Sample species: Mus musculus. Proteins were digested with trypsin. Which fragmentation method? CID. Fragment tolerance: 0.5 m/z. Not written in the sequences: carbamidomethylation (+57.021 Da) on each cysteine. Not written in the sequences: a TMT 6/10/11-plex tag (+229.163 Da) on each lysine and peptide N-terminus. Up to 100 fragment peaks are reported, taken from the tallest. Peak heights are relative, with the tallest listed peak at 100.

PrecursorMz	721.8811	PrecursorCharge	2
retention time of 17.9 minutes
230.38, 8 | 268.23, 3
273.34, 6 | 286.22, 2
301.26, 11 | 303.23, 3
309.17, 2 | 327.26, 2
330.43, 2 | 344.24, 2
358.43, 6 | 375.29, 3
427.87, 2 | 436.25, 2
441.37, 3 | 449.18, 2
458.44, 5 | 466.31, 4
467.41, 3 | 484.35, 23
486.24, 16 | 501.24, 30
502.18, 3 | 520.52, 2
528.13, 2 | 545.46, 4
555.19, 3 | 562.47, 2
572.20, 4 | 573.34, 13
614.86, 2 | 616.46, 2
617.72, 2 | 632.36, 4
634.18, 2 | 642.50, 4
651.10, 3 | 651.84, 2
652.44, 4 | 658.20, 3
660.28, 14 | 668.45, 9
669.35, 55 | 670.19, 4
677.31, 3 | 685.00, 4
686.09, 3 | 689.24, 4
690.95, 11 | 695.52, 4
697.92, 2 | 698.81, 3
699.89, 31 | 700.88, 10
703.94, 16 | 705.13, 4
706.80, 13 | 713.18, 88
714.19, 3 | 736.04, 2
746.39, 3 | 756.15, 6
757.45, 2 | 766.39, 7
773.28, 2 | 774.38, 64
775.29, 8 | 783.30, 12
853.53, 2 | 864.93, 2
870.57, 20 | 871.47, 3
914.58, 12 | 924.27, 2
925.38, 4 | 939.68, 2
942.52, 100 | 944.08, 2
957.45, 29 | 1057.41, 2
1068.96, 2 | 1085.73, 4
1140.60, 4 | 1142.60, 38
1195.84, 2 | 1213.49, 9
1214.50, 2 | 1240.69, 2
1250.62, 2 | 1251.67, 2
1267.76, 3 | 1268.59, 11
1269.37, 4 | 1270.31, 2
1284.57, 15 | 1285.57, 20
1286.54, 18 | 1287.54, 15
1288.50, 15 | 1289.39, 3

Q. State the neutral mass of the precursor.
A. The m/z less the proton mass (1.00728), all multiplied by 2, is 1441.748 Da.

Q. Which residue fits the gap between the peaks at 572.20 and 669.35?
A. A gap of 97.15 fits proline (P), residue mass 97.05.

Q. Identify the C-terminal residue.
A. R, that is, arginine.

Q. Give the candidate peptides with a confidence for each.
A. AGQSSNPAPTQR
Confidence in the match: 0.99
Not ruled out: -

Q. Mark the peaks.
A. 273.34 (a1), 286.22 (y2-NH3), 301.26 (b1), 303.23 (y2), 486.24 (b3), 501.24 (y4), 502.18 (y4 iso1), 572.20 (y5), 573.34 (b4), 632.36 (a5), 660.28 (b5), 669.35 (y6), 670.19 (y6 iso1), 713.18 (prec-H2O^2), 746.39 (a6), 766.39 (y7-NH3), 774.38 (b6), 775.29 (b6 iso1), 783.30 (y7), 870.57 (y8), 871.47 (b7), 925.38 (b8-NH3), 942.52 (b8), 957.45 (y9), 1140.60 (b10), 1142.60 (y11), 1268.59 (b11)

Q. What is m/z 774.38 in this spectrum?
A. m/z 774.38 is b6: the first 6 residues (AGQSSN), charge 1+.

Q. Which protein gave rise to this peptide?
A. Ribosomal protein S6 kinase-like 1 (Rps6kl1, Q8R2S1), residues 328 to 339.

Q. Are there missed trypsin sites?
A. It has none.

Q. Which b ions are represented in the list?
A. b1, b3, b4, b5, b6, b7, b8, b10 and b11.